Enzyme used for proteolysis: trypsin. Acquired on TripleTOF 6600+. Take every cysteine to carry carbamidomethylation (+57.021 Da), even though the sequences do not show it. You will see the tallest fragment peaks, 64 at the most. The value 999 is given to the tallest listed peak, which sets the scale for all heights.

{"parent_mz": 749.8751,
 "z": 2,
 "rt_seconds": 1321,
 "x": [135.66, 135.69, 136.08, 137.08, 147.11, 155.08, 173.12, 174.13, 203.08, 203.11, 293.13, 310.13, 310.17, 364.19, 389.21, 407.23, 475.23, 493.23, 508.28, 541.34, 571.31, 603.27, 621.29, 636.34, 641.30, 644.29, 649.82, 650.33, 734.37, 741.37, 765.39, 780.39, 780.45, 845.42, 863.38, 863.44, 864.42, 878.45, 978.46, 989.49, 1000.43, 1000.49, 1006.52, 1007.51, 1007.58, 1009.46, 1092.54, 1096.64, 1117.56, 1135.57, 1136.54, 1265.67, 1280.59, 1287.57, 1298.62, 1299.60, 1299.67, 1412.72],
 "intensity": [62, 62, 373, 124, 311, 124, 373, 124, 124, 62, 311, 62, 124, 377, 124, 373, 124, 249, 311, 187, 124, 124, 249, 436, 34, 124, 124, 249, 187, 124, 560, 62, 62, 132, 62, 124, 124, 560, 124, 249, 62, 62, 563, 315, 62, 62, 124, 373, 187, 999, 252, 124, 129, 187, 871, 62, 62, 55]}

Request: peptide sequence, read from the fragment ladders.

A precursor at m/z 749.8751 with charge 2+ means a neutral mass of 1497.736 Da.

Start at 19.018 (water plus a proton) and follow the y series from the C-terminus:
y1 147.11: +128.09 = K
y2 310.17: +163.06 = Y
y3 407.23: +97.06 = P
y4 508.28: +101.05 = T
y5 636.34: +128.06 = Q
y6 765.39: +129.05 = E
y7 878.45: +113.06 = L/I
y8 1006.52: +128.07 = Q
y9 1135.57: +129.05 = E
y10 1298.62: +163.05 = Y
Whole peptide (MH+) minus the last y ion: 200.12 = a gap that may be L/I + S, or T + V (this step gives no order)

b ions read from the N-terminal end; the starting point is a proton (1.007):
b? 364.19: +363.18 = a gap, not read here
b? 493.23: +129.04 = E
b? 621.29: +128.06 = Q
b? 734.37: +113.08 = L/I
b? 1092.54: +358.17 = a gap, not read here
(MH+ - H2O) less the final b ion: 388.19 = a gap, not read here

Result: [gap 200.12]YEQLEQTPYK, incomplete where a mass is shown. Any L could be I.

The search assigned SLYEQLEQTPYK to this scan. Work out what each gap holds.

SL weighs 200.116, for the gap of 200.12.
Peptide mass: 1497.735 Da (calculated).

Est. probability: 99%
Peaks accounted for:
- imm(Y), 136.08
- y1, 147.11
- a2, 173.12
- y2, 310.17
- b3, 364.19
- y3, 407.23
- b4-H2O, 475.23
- b4, 493.23
- y4, 508.28
- b5-H2O, 603.27
- b5, 621.29
- y5, 636.34
- y10-NH3^2+, 641.30
- y10^2+, 649.82
- b6, 734.37
- prec-NH3^2+, 741.37
- y6, 765.39
- y7, 878.45
- y8-NH3, 989.49
- y8, 1006.52
- b9, 1092.54
- y9-H2O, 1117.56
- y9, 1135.57
- y10-H2O, 1280.59
- y10, 1298.62